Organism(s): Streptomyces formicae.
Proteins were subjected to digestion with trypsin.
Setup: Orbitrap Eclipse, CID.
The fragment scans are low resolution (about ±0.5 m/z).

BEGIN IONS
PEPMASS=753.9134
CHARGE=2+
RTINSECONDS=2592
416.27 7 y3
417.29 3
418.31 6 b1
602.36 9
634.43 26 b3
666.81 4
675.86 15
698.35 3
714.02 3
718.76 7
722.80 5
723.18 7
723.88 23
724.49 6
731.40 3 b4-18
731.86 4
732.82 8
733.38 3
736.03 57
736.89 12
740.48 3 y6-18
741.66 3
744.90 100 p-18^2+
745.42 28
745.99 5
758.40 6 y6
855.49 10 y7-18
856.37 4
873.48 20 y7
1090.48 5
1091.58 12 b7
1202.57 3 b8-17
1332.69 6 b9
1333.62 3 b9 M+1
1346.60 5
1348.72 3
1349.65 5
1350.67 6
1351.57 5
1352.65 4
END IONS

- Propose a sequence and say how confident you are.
    [+304.2071]-ITDDGREQLR - confident, 99%

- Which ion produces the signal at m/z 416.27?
  The peak at m/z 416.27 comes from y3, that is, the last 3 residues (QLR), charge 1+.

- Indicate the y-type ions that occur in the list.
  y3, y6 and y7.

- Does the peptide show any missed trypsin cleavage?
  Missed cleavages: 1; C-terminal to R6.